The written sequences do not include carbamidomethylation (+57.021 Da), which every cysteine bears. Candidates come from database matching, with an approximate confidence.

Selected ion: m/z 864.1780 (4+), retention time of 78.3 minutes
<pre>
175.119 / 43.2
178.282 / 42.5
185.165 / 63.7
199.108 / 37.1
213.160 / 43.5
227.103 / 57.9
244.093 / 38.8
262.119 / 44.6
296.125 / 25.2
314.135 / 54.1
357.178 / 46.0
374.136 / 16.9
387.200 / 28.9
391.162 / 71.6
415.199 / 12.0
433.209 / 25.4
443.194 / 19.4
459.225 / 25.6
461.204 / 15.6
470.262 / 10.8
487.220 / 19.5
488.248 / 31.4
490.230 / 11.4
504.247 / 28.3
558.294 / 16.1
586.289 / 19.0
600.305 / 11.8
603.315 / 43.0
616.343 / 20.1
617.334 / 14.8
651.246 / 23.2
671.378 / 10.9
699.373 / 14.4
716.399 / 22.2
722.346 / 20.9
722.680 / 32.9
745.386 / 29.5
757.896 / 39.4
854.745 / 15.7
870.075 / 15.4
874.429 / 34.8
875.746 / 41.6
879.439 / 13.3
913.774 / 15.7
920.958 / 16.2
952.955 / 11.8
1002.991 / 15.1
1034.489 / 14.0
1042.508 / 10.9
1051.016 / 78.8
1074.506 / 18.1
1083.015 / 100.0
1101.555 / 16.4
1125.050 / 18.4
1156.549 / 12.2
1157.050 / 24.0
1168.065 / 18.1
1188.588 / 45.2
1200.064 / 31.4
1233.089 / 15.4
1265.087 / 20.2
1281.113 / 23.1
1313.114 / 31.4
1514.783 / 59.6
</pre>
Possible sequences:
1) LVFNEILPESFPYM[+15.9949]NEPTKSNIEEKTPDR, probability 99%
Mods: oxidation on M14
Theoretical neutral mass: 3452.6810 Da
Share of listed intensity explained: 83%
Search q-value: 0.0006
What each peak is: y18(2+) at 1083.015, y18-64(2+) at 1051.016, int(FNE) at 391.162, a2 at 185.165, y13 at 1514.783, int(PE) at 227.103, int(PES) at 314.135, int(NEI) at 357.178, y10 at 1188.588, int(FN) at 262.119, b2 at 213.160, y1 at 175.119, b5 at 603.315, y22(3+) at 875.746, y13(2+) at 757.896, int(NE) at 244.093, int(PT) at 199.108, y7 at 874.429, y18(3+) iso1 at 722.680, y22(2+) at 1313.114, y20(2+) at 1200.064, y4 at 488.248, y6 at 745.386, y3 at 387.200, int(FNEI) at 504.247, int(PES-18) at 296.125, y19(2+) iso1 at 1157.050, int(PYM[+15.9949]NE) at 651.246, y22-64(2+) at 1281.113, b6 at 716.399, y18(3+) at 722.346, y5 at 616.343, b5-17 at 586.289, b19-17(2+) at 1125.050, b20-18(2+) at 1168.065, y18-17(2+) at 1074.506, y9 at 1101.555, y16-64(2+) at 920.958, int(PESF) at 461.204, b6-17 at 699.373, y17(2+) at 1034.489, y15(2+) at 879.439, y19(2+) at 1156.549, y16(2+) at 952.955, int(VFNE) at 490.230, int(NEIL) at 470.262

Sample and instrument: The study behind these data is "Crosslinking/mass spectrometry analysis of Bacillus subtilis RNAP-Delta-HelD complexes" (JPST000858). Recorded for this sample: organism: Bacillus subtilis; material: purified RNA polymerase complex; genotype: RNAP from helD and rpoE (delta) deletion strain; treatment: delta and HelD added; extract: unfractionated digest (10%). The proteins had been digested by trypsin. The instrument in this experiment was Orbitrap Fusion Lumos.